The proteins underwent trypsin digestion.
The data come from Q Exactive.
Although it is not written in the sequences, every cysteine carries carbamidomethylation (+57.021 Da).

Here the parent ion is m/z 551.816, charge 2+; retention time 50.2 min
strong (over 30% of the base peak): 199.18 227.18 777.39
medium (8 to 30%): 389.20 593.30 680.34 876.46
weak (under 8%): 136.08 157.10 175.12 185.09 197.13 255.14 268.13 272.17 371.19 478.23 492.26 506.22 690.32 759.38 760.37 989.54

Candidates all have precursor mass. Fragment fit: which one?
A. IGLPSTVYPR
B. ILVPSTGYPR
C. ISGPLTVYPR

The answer is B. Tally of matched b and y ions: 3 for A, 10 for B and 3 for C.

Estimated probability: 99%
Fragment annotation:
136.08 → imm Y
157.10 → int PS-CO
175.12 → y1
185.09 → int PS
197.13 → int VP
199.18 → a2
227.18 → b2
255.14 → y2-NH3
272.17 → y2
389.20 → y7^2+
492.26 → y4
506.22 → int PSTGY
593.30 → y5
680.34 → y6
759.38 → y7-H2O
777.39 → y7
876.46 → y8
989.54 → y9